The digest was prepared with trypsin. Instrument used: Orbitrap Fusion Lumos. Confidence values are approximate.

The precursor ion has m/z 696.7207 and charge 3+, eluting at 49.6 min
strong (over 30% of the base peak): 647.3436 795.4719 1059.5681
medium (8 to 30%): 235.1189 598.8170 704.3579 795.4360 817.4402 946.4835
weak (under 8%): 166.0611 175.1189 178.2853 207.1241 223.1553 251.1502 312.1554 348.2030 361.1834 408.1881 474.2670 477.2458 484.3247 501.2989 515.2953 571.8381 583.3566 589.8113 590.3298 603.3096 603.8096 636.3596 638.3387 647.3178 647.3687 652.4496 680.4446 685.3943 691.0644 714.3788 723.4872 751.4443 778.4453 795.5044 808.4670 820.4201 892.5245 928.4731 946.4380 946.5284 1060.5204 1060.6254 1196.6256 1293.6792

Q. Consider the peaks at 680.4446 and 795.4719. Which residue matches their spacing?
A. The spacing of 115.0273 matches aspartate (D), whose residue mass is 115.0269.

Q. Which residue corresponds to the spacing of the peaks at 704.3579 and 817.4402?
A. Peak-to-peak difference 113.0823; matches leucine or isoleucine (L/I), residue mass 113.0841.

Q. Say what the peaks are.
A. 175.12 is y1 +R; 361.18 is y3 +AD; 474.27 is y4 +I; 603.31 is y5 +E; 704.36 is y6 +T; 817.44 is y7 +I; 946.48 is y8 +E; 1059.57 is y9 +L; 1196.63 is y10 +H; 598.82 is y10 2+; 1293.68 is y11 +P; 647.34 is y11 2+; 484.32 is b4; 680.44 is b6 +PV; 795.47 is b7 +D; 892.52 is b8 +P; 515.30 is b9 2+ +H; 571.84 is b10 2+ +L; 636.36 is b11 2+ +E; 928.47 is y8-H2O; 589.81 is y10-H2O 2+; 638.34 is y11-H2O 2+; 778.45 is b7-NH3; 652.45 is a6; 207.12 is int PH-CO; 223.16 is int HL-CO; 235.12 is int PH; 251.15 is int HL; 312.16 is int PVD; 348.20 is int PHL; 477.25 is int PHLE; 590.33 is int PHLEI

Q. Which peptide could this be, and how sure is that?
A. RITLPVDPHLEITEIADR (confident, 99%)

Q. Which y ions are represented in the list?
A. y1, y3, y4, y5, y6, y7, y8, y9, y10 and y11.